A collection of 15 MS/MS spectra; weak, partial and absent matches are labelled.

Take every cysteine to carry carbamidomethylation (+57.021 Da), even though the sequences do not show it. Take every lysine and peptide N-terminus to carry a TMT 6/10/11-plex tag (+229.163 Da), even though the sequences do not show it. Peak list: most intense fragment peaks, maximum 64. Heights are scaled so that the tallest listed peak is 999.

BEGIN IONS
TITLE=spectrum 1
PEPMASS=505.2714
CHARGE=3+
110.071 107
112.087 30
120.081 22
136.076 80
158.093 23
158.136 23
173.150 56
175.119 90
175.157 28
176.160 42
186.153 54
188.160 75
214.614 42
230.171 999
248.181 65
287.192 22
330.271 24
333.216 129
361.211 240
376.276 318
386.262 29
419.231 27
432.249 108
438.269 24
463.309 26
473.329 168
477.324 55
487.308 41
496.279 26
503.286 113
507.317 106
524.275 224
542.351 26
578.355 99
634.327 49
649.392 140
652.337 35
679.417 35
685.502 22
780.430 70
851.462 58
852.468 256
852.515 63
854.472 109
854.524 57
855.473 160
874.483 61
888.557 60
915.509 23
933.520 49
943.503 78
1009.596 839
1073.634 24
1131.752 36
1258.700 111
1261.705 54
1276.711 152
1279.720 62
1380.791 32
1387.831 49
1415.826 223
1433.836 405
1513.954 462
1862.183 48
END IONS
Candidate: unknown

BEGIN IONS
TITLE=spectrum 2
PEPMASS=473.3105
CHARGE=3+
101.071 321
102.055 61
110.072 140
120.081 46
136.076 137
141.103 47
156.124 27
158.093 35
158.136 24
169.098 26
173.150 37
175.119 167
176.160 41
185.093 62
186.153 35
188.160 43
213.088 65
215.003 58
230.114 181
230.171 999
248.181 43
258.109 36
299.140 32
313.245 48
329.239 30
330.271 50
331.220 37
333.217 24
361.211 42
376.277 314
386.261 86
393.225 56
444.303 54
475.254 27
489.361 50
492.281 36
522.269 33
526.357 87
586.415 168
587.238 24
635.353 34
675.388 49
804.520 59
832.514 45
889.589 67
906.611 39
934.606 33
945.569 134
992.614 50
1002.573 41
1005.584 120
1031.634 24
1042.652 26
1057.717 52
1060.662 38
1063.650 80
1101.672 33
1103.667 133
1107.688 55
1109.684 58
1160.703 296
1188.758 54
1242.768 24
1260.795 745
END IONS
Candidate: none found

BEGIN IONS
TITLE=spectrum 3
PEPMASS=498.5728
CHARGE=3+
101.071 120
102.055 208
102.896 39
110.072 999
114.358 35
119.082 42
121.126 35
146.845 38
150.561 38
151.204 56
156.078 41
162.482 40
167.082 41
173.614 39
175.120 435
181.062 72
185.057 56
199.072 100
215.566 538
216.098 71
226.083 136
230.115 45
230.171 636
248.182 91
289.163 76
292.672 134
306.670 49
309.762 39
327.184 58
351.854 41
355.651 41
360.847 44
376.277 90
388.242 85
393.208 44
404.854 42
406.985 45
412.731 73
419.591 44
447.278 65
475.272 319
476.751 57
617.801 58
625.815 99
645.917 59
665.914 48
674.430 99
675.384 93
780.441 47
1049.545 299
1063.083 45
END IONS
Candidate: not identified

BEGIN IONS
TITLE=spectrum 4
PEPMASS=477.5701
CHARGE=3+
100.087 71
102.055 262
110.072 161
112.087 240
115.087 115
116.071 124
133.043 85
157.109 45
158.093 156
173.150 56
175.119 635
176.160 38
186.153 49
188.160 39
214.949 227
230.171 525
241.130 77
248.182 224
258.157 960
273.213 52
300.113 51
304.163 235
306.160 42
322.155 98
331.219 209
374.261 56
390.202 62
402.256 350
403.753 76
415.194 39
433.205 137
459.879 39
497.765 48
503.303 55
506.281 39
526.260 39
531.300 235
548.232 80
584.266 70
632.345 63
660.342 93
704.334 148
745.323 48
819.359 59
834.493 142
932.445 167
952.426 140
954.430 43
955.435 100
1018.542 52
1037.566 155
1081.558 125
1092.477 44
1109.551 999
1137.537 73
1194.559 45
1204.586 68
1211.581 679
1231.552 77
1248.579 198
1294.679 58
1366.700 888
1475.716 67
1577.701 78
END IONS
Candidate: CSKCDM[+15.9949]R (70%); else something unlisted (30%)
Fragment annotation:
112.087 immonium R-NH3
133.043 immonium C(cam)
157.109 y1-H2O
158.093 y1-NH3
175.119 y1
230.171 cleaved tag
258.157 y2-CH4SO
322.155 y2
390.202 b1
497.765 b4(2+)
834.493 b3
1081.558 a5
1109.551 b5

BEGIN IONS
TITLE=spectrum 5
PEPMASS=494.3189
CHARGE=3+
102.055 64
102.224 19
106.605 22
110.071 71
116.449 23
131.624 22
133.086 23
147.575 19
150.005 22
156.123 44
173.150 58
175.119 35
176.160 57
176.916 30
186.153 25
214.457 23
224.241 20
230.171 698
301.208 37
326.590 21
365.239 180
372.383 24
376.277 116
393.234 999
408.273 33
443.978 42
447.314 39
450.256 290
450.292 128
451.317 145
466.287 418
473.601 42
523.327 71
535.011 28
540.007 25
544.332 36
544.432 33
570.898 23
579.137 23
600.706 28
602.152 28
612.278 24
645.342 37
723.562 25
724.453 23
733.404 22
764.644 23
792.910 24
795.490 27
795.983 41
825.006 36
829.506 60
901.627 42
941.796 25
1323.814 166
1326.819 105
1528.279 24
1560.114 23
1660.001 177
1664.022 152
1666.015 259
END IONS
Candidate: no confident match

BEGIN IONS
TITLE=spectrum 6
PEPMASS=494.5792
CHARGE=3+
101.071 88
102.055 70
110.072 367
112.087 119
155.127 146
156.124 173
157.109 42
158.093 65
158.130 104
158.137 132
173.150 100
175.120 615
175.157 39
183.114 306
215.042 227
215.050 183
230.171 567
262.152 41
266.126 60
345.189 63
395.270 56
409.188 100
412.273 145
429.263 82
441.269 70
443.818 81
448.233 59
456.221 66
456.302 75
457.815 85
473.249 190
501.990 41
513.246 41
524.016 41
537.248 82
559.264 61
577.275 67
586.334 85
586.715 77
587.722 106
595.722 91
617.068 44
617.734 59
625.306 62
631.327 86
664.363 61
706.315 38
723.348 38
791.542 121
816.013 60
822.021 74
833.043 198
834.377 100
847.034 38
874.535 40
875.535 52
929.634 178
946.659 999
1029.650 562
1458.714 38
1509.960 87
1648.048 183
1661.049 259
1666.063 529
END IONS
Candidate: unassigned

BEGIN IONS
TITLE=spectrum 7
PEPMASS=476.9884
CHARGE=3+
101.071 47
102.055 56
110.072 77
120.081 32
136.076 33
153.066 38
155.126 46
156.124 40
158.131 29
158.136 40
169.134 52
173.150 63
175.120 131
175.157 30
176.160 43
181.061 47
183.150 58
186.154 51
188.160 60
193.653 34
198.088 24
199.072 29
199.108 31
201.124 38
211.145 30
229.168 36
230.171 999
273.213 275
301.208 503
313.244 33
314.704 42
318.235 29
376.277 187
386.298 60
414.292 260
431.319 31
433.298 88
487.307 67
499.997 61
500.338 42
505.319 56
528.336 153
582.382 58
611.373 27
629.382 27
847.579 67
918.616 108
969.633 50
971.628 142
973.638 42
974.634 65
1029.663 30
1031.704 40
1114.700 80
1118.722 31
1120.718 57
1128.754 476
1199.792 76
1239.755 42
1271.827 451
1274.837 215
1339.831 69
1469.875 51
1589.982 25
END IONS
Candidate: APLAGKGK (95%)
Fragment annotation:
230.171 cleaved tag
273.213 a1
301.208 b1
376.277 y1
433.298 y2
582.382 b4
847.579 y4
918.616 y5
1031.704 y6
1128.754 y7

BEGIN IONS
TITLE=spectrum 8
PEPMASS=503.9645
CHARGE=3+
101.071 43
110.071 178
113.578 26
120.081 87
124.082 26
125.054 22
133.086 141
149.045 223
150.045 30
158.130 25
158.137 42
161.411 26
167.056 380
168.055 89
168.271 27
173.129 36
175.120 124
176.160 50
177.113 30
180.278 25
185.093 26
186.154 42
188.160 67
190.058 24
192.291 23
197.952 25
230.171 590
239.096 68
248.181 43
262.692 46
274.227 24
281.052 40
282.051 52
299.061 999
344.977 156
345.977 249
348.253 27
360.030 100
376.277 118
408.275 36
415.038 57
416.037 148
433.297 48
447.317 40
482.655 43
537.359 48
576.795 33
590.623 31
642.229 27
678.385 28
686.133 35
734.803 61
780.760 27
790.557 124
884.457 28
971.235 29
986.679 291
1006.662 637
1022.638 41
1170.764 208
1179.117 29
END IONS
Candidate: no reliable match

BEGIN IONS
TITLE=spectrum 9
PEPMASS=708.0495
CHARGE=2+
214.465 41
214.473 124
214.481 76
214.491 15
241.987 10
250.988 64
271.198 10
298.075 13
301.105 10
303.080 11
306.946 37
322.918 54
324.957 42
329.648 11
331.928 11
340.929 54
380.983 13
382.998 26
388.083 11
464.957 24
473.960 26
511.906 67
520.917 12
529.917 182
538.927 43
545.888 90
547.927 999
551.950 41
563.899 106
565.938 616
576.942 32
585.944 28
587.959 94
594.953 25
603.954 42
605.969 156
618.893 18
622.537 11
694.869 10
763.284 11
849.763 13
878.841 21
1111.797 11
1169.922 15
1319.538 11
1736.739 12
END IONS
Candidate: none found

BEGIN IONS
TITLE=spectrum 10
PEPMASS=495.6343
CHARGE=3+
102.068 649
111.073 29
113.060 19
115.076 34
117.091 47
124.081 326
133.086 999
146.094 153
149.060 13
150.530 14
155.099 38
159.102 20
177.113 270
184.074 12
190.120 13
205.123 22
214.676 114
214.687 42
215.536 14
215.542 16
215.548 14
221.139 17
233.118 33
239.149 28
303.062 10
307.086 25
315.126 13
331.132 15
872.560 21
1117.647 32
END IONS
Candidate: unassigned

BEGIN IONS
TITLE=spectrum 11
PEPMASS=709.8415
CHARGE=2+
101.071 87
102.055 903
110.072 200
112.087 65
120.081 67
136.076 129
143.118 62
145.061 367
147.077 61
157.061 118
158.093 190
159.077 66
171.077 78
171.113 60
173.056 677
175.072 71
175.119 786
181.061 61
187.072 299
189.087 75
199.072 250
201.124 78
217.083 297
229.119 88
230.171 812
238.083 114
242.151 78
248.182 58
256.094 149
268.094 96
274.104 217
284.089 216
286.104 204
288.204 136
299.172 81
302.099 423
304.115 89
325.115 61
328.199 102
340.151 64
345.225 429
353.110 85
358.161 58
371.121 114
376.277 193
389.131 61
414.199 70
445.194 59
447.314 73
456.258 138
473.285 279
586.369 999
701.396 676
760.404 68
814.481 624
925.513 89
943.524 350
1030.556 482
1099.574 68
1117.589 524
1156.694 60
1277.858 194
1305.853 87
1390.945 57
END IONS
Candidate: unidentified

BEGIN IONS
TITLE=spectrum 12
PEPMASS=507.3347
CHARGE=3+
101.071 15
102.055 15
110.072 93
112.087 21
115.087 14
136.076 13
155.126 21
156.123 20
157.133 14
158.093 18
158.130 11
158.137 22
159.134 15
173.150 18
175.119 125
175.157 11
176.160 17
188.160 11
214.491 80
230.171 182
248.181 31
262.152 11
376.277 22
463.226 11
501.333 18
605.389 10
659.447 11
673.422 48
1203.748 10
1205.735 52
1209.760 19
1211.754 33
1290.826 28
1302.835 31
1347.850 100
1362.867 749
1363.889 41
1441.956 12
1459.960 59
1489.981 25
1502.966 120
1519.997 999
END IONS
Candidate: KLKGGSSR (75%); else something unlisted (25%)
Fragment annotation:
112.087 immonium R-NH3
158.093 y1-NH3
175.119 y1
230.171 cleaved tag
262.152 y2
463.226 y5
501.333 precursor-H2O(3+)
1519.997 precursor

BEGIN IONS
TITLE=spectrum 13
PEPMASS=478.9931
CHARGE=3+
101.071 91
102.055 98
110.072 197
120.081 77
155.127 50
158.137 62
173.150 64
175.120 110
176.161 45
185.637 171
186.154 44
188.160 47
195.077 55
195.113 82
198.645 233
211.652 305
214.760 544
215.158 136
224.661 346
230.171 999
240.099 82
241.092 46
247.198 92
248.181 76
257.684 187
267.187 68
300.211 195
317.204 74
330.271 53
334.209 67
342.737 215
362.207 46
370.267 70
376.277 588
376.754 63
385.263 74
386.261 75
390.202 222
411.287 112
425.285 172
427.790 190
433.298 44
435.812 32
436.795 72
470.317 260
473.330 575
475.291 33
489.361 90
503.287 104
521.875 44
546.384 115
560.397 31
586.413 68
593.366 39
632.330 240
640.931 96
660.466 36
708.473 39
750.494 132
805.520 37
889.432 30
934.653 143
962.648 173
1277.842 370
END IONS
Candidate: RLRPLPPK (40%); else something unlisted (60%)
Fragment annotation:
230.171 cleaved tag
376.277 y1
376.754 b4(2+)
433.298 b5(2+)
473.330 y2
934.653 a6
962.648 b6

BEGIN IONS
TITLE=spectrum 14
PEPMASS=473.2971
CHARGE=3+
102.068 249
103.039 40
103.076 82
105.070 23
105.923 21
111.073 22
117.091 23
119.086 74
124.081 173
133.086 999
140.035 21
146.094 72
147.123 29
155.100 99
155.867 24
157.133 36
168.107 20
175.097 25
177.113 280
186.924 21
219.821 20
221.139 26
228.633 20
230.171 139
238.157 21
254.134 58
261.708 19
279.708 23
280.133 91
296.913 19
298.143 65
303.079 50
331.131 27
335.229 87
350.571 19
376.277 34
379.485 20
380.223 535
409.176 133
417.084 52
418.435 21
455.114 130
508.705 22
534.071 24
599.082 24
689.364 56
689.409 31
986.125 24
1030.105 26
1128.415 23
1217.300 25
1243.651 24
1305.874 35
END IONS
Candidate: not identified

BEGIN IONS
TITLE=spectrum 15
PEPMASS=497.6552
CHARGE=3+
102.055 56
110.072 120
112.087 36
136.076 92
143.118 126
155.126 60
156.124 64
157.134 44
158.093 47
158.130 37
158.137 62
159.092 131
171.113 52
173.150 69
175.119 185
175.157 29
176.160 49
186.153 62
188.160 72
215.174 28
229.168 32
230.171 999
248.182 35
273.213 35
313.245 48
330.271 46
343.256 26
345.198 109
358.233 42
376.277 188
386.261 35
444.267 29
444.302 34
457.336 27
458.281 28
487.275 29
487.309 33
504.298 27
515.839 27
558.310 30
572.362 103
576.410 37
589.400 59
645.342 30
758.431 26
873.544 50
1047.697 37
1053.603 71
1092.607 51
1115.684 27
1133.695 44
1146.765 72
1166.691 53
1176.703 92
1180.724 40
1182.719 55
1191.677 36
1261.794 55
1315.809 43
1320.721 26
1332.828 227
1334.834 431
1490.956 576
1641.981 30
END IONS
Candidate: DVNSIKK (85%); else something unlisted (15%)
Fragment annotation:
230.171 cleaved tag
345.198 b1
376.277 y1
444.267 b2
515.839 y5-NH3(2+)
558.310 b3
645.342 b4
758.431 b5
1047.697 y5
1115.684 b6
1146.765 y6
1490.956 precursor

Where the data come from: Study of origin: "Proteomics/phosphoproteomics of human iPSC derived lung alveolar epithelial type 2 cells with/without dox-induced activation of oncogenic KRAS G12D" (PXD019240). The sample was sourced from Homo sapiens. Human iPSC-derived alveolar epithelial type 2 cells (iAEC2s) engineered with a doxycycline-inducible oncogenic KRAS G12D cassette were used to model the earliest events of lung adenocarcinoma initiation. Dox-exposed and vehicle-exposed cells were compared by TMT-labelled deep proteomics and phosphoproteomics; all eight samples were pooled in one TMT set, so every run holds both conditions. Digestion was done with trypsin. Recorded on Q Exactive HF-X. Fragment m/z values are singly charged equivalents where a charge could be assigned, and as recorded otherwise.